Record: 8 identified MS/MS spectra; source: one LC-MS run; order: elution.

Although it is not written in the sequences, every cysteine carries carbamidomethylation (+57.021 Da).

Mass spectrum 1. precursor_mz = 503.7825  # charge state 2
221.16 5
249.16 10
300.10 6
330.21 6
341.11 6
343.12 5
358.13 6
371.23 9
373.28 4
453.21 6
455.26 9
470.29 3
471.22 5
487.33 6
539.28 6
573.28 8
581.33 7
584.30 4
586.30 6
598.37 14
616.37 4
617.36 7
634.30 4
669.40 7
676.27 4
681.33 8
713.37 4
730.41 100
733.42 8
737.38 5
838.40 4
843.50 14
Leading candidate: YINENLIK
Estimated confidence: confident
Molecular formula: C46H75N11O14 | Monoisotopic mass: 1005.5495 Da | Share of listed intensity explained: 54% | Cleavages seen: 5 of 7 | Order not fixed by the main ion series: L6-K8
Assignments:
a2 249.16
y3 373.28
y4-NH3 470.29
y4 487.33
y5-H2O 598.37
y5 616.37
b5 634.30
y6-NH3 713.37
y6 730.41
y7 843.50

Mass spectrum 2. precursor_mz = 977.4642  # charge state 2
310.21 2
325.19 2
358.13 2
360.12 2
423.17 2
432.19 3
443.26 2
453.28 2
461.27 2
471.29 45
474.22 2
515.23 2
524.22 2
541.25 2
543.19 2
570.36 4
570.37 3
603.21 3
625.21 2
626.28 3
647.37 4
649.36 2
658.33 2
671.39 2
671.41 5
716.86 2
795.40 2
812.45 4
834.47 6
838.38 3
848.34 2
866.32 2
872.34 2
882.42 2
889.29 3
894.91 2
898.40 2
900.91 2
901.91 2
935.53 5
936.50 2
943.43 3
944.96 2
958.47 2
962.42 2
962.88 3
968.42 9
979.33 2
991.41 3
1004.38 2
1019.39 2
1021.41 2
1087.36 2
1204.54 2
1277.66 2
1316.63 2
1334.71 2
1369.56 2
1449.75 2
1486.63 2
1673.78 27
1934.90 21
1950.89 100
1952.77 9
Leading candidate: FDDGANGNDITYTVPNIK
Estimated confidence: probable
Molecular formula: C85H128N22O31 | Monoisotopic mass: 1952.9116 Da | Share of listed intensity explained: 33% | Cleavages seen: 7 of 17 | Order not fixed by the main ion series: F1-N6, N8-I10, P15-K18
Assignments:
internal PNI 325.19
internal DGAN 358.13
b3-H2O 360.12
y4 471.29
y5 570.36
b6-NH3 603.21
y6 671.41
y7 834.47
b9-NH3 889.29
y17-H2O^2+ 894.91
y8 935.53
a10 991.41
b10 1019.39
y11 1277.66
y12 1334.71
y16-H2O 1673.78

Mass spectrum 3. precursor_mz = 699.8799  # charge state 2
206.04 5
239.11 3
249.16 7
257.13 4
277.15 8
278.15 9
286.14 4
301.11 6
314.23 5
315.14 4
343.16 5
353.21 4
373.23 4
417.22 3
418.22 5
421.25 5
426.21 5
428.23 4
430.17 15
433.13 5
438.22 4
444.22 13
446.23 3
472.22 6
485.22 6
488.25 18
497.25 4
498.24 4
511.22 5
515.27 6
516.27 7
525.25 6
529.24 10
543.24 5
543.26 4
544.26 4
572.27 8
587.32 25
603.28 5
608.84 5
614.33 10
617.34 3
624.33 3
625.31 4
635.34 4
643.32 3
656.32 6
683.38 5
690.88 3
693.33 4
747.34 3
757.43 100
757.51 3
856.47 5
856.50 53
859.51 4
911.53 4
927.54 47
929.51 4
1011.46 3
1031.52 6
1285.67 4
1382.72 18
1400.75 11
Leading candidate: IDGWAVGIVANQR
Estimated confidence: confident
Molecular formula: C62H99N19O18 | Monoisotopic mass: 1397.7415 Da | Share of listed intensity explained: 55% | Cleavages seen: 8 of 12 | Order not fixed by the main ion series: D2-G3, G7-I8, N11-R13
Assignments:
b3 286.14
internal GWA 315.14
y3 417.22
internal DGWA 430.17
a4 444.22
b4 472.22
y4 488.25
b5-H2O 525.25
b5 543.26
y5 587.32
y12^2+ 643.32
y6-NH3 683.38
p-H2O^2+ 690.88
y7 757.43
y8 856.50
y9 927.54
y12 1285.67

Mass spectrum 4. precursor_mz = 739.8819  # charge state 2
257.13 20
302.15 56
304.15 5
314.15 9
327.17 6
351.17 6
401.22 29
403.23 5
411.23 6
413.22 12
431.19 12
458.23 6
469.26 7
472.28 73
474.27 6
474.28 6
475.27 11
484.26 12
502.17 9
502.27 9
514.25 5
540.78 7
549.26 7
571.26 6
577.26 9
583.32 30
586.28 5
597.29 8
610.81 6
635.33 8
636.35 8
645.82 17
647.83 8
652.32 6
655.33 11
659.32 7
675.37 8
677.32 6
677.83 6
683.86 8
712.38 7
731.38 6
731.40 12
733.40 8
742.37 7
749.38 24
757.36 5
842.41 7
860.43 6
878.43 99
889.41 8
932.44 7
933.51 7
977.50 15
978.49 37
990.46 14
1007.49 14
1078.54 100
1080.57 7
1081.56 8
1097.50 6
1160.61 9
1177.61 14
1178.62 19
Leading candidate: GLMVTVENYPDLK
Estimated confidence: confident
Molecular formula: C66H107N15O21S | Monoisotopic mass: 1477.7487 Da | Share of listed intensity explained: 57% | Cleavages seen: 7 of 12 | Order not fixed by the main ion series: G1-M3, P10-K13
Assignments:
b3 302.15
b4 401.22
y4 472.28
b5-H2O 484.26
b5 502.27
b6-H2O 583.32
y5 635.33
y11-H2O^2+ 645.82
b7-H2O 712.38
p-NH3^2+ 731.38
y6 749.38
y7-H2O 860.43
y7 878.43
y8 977.50
b9-NH3 990.46
b9 1007.49
y9 1078.54
y10 1177.61

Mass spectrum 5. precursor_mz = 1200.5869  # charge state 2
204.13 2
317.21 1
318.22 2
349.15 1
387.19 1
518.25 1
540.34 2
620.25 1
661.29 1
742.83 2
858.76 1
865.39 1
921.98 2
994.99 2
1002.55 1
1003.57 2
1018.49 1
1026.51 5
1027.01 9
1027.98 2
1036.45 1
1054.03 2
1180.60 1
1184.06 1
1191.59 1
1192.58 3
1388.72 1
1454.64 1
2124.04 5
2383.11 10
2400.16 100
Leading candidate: NYAPNTGFFNSANTQTNLQLGK
Estimated confidence: probable
Molecular formula: C105H158N30O35 | Monoisotopic mass: 2399.1506 Da | Share of listed intensity explained: 74% | Cleavages seen: 7 of 21 | Order not fixed by the main ion series: N1-A3, P4-T6, G7-F8, N10-N13, T14-Q19, G21-K22
Assignments:
y2 204.13
y3 317.21
b3 349.15
b6 661.29
b8 865.39
y9 1002.55
y19^2+ 1026.51
y19^2+ M+1 1027.01
p-H2O^2+ 1191.59
y13 1388.72
p 2400.16

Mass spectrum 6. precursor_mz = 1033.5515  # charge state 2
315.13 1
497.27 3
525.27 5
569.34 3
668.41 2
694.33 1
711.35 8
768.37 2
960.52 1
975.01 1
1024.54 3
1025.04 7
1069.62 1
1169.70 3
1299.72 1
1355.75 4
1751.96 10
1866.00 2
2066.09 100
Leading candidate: EANPLWGETSTLVVAHTLK
Estimated confidence: probable
Molecular formula: C93H148N24O29 | Monoisotopic mass: 2065.0844 Da | Share of listed intensity explained: 97% | Cleavages seen: 8 of 18 | Order not fixed by the main ion series: E1-A2, P4-L5, T9-V13, A15-K19
Assignments:
b3 315.13
a5 497.27
b5 525.27
y5 569.34
y6 668.41
b6-NH3 694.33
b6 711.35
b7 768.37
y18-NH3^2+ 960.52
p-H2O^2+ 1024.54
p-NH3^2+ 1025.04
y11 1169.70
y13 1355.75
y16 1751.96
y17 1866.00
p 2066.09

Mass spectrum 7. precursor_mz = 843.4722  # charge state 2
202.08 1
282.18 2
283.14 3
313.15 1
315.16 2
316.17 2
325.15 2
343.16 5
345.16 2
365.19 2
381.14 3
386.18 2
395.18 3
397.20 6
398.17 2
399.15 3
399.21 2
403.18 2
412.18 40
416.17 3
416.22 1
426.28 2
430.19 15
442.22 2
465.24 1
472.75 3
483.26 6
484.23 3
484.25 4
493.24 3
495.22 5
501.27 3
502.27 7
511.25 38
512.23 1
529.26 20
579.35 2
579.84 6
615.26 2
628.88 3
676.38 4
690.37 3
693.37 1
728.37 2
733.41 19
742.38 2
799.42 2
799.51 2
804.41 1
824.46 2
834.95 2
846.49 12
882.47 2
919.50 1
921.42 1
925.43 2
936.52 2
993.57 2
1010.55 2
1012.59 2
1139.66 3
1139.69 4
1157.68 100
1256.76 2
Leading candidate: DLNSVPTLLGTTDVIK
Estimated confidence: probable
Molecular formula: C74H128N18O26 | Monoisotopic mass: 1684.9247 Da | Share of listed intensity explained: 72% | Cleavages seen: 6 of 15 | Order not fixed by the main ion series: D1-N3, P6-L8, T11-K16
Assignments:
internal NS 202.08
a3 315.16
b3-H2O 325.15
b3 343.16
b4-H2O 412.18
b4 430.19
a5 501.27
b5-H2O 511.25
b5-NH3 512.23
b5 529.26
y11^2+ 579.35
y12^2+ 628.88
y6 676.38
y7 733.41
p-NH3^2+ 834.95
y8 846.49
b9-NH3 936.52
b10 1010.55
y11-H2O 1139.66
y11 1157.68
y12 1256.76

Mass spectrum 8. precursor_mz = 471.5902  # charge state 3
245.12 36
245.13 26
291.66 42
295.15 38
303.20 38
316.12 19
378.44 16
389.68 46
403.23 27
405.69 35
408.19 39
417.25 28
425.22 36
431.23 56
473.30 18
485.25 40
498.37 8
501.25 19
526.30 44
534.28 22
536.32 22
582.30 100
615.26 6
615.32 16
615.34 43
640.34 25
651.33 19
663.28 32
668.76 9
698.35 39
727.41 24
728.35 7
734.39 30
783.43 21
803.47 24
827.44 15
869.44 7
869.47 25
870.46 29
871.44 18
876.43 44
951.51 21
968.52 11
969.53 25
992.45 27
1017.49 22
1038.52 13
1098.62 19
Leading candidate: LSPFVSLSPFYR
Estimated confidence: probable
Molecular formula: C69H101N15O17 | Monoisotopic mass: 1411.7500 Da | Share of listed intensity explained: 29% | Cleavages seen: 4 of 11 | Order not fixed by the main ion series: L1-F4, S6-S8, F10-R12
Assignments:
y4^2+ 291.66
internal PFY 408.19
internal SPFV 431.23
y3 485.25
b5-H2O 526.30
y4 582.30
y5-H2O 651.33
y7 869.44
y8-NH3 951.51
y8 968.52

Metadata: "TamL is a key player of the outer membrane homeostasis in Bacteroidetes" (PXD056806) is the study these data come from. The sample was sourced from Flavobacterium johnsoniae. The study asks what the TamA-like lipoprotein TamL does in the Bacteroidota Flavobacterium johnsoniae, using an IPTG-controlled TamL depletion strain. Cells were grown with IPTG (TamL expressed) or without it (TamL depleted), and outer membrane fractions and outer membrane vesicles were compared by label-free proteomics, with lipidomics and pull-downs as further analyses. Recorded for this sample: medium: CYE medium. Proteins were cut into peptides with trypsin. Acquisition instrument: timsTOF Pro.